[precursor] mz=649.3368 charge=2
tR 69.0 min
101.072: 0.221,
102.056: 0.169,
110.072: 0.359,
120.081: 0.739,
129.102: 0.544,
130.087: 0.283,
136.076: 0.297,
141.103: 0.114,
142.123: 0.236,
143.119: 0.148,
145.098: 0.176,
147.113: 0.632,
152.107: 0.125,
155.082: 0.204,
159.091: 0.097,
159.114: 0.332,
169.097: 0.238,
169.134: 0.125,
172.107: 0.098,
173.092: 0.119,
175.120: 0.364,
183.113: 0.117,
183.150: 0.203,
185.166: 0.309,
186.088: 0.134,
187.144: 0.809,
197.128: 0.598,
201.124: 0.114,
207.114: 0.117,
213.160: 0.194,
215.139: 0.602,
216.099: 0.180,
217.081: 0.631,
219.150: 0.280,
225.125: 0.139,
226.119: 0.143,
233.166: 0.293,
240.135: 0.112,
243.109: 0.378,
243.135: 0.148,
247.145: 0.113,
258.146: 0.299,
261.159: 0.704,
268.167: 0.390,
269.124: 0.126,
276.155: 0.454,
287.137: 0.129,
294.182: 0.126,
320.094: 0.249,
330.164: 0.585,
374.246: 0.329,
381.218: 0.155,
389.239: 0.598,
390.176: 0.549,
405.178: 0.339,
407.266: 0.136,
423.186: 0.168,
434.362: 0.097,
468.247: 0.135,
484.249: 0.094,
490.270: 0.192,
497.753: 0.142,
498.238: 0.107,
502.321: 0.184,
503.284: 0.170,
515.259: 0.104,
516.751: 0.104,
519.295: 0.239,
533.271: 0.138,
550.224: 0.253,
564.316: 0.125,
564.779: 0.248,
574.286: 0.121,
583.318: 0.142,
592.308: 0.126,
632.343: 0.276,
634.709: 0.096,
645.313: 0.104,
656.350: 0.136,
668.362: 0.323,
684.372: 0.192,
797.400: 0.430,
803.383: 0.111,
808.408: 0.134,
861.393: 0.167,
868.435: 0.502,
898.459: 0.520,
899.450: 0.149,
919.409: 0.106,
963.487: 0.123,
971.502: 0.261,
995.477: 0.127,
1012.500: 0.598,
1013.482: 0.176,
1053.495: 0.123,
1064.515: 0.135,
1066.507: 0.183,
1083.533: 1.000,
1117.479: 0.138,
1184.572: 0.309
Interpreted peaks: E immonium (102.056); F immonium (120.081); y1-H2O (129.102); y1-NH3 (130.087); y1 (147.113); a2 (187.144); b2-H2O (197.128); b2 (215.139); b3-H2O (268.167); internal TAN-H2O (269.124); internal TAN (287.137); y2 (294.182); internal ESL (330.164); y3 (381.218); y4 (468.247); y9-H2O++ (497.753); y9-NH3++ (498.238); y10-H2O++ (533.271); y6 (668.362); y7 (797.400); y8 (898.459); b9-H2O (899.450); y9-NH3 (995.477); y9 (1012.500); y10-NH3 (1066.507); y10 (1083.533); y11 (1184.572)
Ranking:
- LTANTESLSSFK	0.99
Modifications: none
Calculated monoisotopic mass: 1296.6561 Da
Precursor error: +2.2 ppm
Explained intensity: 39%
Bond coverage: 10 of 11
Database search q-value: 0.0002
Neutral mass: 1296.659 Da
Order not shown by the fragments: S7-L8

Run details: Digestion enzyme: trypsin. Ion dissociation was performed by HCD.